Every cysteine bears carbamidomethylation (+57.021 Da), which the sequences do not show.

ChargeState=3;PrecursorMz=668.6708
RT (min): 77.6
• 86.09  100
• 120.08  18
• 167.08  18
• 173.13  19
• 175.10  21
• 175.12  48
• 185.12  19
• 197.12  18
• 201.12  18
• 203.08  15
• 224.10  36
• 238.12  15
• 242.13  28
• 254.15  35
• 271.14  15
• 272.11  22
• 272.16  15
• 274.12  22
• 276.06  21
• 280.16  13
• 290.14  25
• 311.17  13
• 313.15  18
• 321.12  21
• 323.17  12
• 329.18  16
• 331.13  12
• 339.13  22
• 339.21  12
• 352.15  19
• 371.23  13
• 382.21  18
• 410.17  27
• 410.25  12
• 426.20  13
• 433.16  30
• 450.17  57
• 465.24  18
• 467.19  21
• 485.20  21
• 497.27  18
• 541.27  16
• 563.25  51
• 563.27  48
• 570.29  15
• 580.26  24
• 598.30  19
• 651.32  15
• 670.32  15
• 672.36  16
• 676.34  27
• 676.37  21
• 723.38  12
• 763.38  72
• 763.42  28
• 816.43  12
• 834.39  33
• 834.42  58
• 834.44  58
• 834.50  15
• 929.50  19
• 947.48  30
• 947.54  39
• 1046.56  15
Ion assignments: 175.12 y1+ +R; 290.14 y2+ +D; 450.17 y3+ +C; 563.25 y4+ +L; 676.34 y5+ +I; 763.38 y6+ +S; 834.42 y7+ +A; 947.48 y8+ +I; 1046.56 y9+ +V; 485.20 b6+; 433.16 y3-NH3+; 929.50 y8-H2O+; 465.24 y8-H2O++; 339.13 b4-H2O+; 410.17 b5-H2O+; 467.19 b6-H2O+; 580.26 b7-H2O+; 651.32 b8-H2O+; 203.08 internal AM; 254.15 internal IAS-H2O; 272.16 internal IAS; 276.06 internal CD; 313.15 internal GPSA; 329.18 internal SAGI; 497.27 internal PSAGIA; 86.09 imm L/I
Peptide: DGPSAGIAMASVIASILCDR (99%)
Calculated monoisotopic mass: 2002.9816 Da
Error: +4.5 ppm
Matched intensity: 52%
Backbone bonds with an ion: 10 of 19
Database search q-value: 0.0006
Taxon: Helicobacter pylori
Neutral mass: 2002.991 Da
Stretches of unproven order: D1-G6, I7-S11

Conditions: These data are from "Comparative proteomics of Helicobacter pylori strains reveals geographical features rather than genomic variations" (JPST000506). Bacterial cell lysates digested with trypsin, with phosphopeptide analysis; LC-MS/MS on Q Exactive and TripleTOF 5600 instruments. The sample: organism: Helicobacter pylori. Proteolysis was carried out with trypsin.